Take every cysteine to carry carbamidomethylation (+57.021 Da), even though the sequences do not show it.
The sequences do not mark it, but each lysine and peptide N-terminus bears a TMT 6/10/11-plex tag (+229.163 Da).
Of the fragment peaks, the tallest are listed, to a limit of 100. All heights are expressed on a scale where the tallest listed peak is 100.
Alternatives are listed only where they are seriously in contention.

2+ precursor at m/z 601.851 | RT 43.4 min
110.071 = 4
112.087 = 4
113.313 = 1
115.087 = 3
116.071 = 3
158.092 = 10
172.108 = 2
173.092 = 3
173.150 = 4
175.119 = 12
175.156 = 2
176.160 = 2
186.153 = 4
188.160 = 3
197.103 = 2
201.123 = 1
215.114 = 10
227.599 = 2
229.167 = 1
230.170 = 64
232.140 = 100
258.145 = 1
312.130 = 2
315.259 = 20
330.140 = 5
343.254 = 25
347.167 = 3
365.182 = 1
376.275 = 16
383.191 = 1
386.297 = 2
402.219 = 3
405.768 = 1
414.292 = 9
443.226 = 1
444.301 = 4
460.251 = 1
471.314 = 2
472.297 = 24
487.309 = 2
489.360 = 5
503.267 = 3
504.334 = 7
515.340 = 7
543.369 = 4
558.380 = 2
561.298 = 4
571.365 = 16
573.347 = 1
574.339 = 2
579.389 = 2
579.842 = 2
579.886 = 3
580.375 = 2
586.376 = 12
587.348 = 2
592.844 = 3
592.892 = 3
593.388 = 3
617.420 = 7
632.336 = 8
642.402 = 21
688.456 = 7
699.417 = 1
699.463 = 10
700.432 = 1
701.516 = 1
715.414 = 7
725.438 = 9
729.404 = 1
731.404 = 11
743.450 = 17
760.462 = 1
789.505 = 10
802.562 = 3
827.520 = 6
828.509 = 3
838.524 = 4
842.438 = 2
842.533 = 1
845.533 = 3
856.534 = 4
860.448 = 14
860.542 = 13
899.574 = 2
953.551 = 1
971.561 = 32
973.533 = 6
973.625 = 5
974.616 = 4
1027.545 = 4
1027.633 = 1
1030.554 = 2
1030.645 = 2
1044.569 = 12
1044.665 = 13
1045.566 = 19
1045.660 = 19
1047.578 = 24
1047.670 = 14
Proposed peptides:
1. IEVATLDGR - confident
Calculated monoisotopic mass: 1201.6869 Da | Share of listed intensity explained: 57% | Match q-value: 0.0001 | Species: Mus musculus | Precursor neutral mass: 1201.687 Da
Interpreted peaks:
232.140  y2
230.170  tag ion
971.561  b7
343.254  b1
472.297  b2
642.402  b4
315.259  a1
743.450  b5
571.365  b3
860.448  y8
175.119  y1
731.404  y7
215.114  y2-NH3
158.092  y1-NH3
725.438  b5-H2O
632.336  y6
330.140  y3-NH3
543.369  a3
444.301  a2
112.087  Imm-R-NH3
561.298  y5
856.534  b6
838.524  b6-H2O
173.092  internal AT
592.844  p-H2O(2+)
347.167  y3
842.438  y8-H2O
460.251  y4
443.226  y4-NH3
953.551  b7-H2O
Further peaks fit a co-eluting peptide: LATALQK/2 at m/z 601.90, with y1 376.275, b2 414.292, y2 504.334, b3 515.340, b4 586.376, y3 617.420, y4 688.456, b5 699.463, y5 789.505, b6 827.520, y6 860.542

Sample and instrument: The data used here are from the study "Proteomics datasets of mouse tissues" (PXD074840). The biological material was derived from Mus musculus. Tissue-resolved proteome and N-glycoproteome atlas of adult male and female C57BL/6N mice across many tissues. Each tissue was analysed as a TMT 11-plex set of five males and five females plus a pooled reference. Recorded for this sample: strain: C57BL/6N; sex: male and female mixed in TMT set. Digestion: trypsin. Instrument: Orbitrap Exploris 240; fragmentation: HCD.